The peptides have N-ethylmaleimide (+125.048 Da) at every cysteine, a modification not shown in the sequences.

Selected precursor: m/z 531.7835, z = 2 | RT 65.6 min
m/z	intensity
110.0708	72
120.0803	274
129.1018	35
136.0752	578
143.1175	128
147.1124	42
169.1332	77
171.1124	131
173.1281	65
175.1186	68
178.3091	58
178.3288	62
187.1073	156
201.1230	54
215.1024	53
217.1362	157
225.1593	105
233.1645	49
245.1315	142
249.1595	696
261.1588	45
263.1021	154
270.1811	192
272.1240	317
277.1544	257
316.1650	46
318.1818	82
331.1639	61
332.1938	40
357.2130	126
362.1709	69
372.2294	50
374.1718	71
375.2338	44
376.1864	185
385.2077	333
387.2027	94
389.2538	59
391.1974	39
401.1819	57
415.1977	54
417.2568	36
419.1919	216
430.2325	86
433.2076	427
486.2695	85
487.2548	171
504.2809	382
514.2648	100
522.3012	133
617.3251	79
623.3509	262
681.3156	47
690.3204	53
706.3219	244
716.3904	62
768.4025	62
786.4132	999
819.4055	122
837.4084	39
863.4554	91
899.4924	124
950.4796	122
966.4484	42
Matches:
- YLYTFSLR | 99%
Calculated monoisotopic mass: 1061.5546 Da; Mass error: -2.0 ppm; Explained intensity: 37%; Bond coverage: 6 of 7; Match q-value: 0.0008; Order not fixed by the main ion series: S6-L7
Assignments:
120.0803 → Imm-F
136.0752 → Imm-Y
175.1186 → y1
249.1595 → a2
277.1544 → b2
375.2338 → y3
522.3012 → y4
623.3509 → y5
768.4025 → y6-H2O
786.4132 → y6
899.4924 → y7

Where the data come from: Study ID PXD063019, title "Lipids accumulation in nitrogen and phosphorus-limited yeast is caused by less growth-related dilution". The study's record names Yarrowia lipolytica and Rhodotorula toruloides. The sample: strain: IFO0880; material: cells; method: label-free data-dependent acquisition, Orbitrap Fusion Lumos. Proteins were proteolysed with trypsin. Which fragmentation method? HCD.